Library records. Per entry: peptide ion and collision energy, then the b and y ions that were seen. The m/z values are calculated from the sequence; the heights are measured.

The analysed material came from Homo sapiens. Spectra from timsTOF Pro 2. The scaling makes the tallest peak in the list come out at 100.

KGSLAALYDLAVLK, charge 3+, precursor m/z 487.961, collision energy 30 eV
359.265 / 49 = y3
386.240 / 98 = b4
430.302 / 100 = y4
528.314 / 57 = b6
543.386 / 48 = y5
641.398 / 45 = b7
658.413 / 64 = y6
804.461 / 60 = b8
821.477 / 39 = y7
1103.609 / 50 = b11

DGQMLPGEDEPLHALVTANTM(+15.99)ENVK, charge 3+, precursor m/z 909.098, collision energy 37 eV
301.114 / 63 = b3
360.224 / 31 = y3
432.155 / 63 = b4
489.267 / 18 = y4
545.239 / 100 = b5
642.292 / 25 = b6
699.313 / 32 = b7
827.435 / 44 = y15^2+
828.356 / 29 = b8
891.956 / 31 = y16^2+
902.433 / 23 = b17^2+
922.430 / 19 = y8
949.470 / 33 = y17^2+
1091.028 / 100 = y20^2+
1147.570 / 24 = y21^2+
1213.091 / 17 = y22^2+
1306.667 / 30 = y12

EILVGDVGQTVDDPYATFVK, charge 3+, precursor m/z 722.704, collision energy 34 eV
243.134 / 58 = b2
356.218 / 61 = b3
393.250 / 33 = y3
455.286 / 63 = b4
494.297 / 100 = y4
565.334 / 97 = y5
627.335 / 38 = b6
628.314 / 60 = y11^2+
726.403 / 28 = b7
728.398 / 58 = y6
825.451 / 72 = y7
911.483 / 32 = b9
940.477 / 27 = y8
1012.531 / 44 = b10
1055.504 / 57 = y9
1154.573 / 40 = y10